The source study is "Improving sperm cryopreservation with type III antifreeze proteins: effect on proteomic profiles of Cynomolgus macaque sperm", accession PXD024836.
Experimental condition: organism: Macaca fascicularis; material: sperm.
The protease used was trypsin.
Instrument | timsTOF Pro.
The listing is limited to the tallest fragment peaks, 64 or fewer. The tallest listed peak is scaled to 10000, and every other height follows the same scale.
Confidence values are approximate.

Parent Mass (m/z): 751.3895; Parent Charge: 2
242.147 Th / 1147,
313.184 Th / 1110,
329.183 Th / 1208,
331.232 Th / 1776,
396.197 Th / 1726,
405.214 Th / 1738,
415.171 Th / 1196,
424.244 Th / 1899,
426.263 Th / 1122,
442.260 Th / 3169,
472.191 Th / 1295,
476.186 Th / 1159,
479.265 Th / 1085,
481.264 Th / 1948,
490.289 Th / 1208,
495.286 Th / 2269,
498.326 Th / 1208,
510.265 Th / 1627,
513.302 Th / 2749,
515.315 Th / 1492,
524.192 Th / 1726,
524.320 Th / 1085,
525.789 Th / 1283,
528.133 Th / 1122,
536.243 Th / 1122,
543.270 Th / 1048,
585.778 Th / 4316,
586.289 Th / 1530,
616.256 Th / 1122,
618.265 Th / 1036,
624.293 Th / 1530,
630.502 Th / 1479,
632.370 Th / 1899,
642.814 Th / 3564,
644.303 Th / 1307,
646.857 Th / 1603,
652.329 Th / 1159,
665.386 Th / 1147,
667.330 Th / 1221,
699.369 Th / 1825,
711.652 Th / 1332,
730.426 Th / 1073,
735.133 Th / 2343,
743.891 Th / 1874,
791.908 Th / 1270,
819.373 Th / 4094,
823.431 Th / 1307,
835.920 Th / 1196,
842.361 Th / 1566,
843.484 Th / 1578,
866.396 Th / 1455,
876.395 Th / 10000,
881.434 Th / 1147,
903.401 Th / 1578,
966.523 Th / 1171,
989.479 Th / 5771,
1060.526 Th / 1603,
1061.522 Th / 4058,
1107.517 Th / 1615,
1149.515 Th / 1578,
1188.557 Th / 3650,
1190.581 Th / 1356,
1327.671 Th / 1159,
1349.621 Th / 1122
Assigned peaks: y8 (876.395); y9 (989.479); y11-H2O²⁺ (585.778); y7 (819.373); y11 (1188.557); y12-NH3²⁺ (642.814); b4 (442.260); b5 (513.302); b5-H2O (495.286); b4-H2O (424.244); y13-NH3²⁺ (699.369); y4 (405.214); y10 (1060.526); y11-NH3²⁺ (586.289); b9 (966.523); internal ALG (242.147); b7-H2O (665.386); y5 (536.243); internal LQA (313.184)
First choice: SILQALGPWMNSGK
ID confidence: 90%
Monoisotopic mass: 1500.7759 Da | Precursor error: -7.6 ppm | Share of listed intensity explained: 45% | Bonds covered: 7 of 13 | Stretches of unproven order: S1-L3, P8-W9, N11-K14